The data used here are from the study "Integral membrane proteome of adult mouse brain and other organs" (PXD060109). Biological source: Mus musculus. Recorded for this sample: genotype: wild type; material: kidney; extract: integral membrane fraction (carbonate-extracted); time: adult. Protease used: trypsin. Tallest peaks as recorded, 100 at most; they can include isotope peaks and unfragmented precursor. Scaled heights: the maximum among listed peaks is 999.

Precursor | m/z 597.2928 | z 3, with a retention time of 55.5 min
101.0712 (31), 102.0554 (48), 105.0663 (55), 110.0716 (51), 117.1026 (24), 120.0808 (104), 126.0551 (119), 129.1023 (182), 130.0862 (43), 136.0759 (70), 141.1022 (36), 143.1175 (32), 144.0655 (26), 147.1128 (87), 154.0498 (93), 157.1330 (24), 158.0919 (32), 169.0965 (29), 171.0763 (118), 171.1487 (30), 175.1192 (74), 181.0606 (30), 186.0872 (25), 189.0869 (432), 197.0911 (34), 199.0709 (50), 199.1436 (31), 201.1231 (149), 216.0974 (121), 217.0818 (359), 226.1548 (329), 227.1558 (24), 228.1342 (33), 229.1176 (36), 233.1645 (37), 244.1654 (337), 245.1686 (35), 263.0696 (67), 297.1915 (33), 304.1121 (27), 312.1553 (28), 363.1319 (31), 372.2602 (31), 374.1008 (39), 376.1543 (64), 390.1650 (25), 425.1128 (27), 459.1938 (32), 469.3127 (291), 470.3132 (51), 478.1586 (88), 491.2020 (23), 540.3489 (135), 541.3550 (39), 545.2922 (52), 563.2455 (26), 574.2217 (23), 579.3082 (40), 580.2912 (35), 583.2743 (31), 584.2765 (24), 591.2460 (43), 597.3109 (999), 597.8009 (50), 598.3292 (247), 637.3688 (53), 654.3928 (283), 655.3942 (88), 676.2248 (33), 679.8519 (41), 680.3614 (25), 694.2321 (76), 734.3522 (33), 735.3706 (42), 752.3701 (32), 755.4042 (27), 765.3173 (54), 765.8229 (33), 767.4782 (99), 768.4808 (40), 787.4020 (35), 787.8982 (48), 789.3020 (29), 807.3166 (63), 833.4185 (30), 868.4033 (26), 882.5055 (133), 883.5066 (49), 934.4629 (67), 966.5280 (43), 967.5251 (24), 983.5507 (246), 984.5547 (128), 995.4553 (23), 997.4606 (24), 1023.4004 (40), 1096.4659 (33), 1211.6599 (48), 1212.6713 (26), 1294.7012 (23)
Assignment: SESQM[Oxidation]DITDINAPKPK (prob. 0.99)
Mods: oxidation on M5 | Intensity explained: 62% | Organism: Mus musculus | Observed mass: 1788.857 Da
Matched peaks: 147.11: y1; 244.17: y2; 372.26: y3; 469.31: y4; 540.35: y5; 654.39: y6; 767.48: y7; 882.51: y8; 983.55: y9; 1211.66: y11; 679.85: y12^2+; 787.40: y14^2+; 217.08: b2; 304.11: b3; 694.23: b6; 807.32: b7; 1023.40: b9; 129.10: y1-H2O; 130.09: y1-NH3; 226.15: y2-H2O; 637.37: y6-NH3; 966.53: y9-NH3; 1294.70: y12-CH4SO; 735.37: y13-NH3^2+; 199.07: b2-H2O; 676.22: b6-H2O; 789.30: b7-H2O; 189.09: a2; 141.10: internal-AP-CO; 158.09: internal-NA-CO; 169.10: internal-AP; 186.09: internal-NA; 201.12: internal-DI-CO; 216.10: internal-SQ; 228.13: internal-IN; 229.12: internal-DI; 263.07: internal-M[Oxidation]D; 297.19: internal-APK; 363.13: internal-SQM[Oxidation]; 376.15: internal-M[Oxidation]DI; 478.16: internal-SQM[Oxidation]D; 101.07: Imm-Q; 102.06: Imm-E; 227.16: y2-H2O M+1; 245.17: y2 M+1; 470.31: y4 M+1; 541.36: y5 M+1; 655.39: y6 M+1; 768.48: y7 M+1; 787.90: y14^2+ M+1; 883.51: y8 M+1; 967.53: y9-NH3 M+1; 984.55: y9 M+1; 1212.67: y11 M+1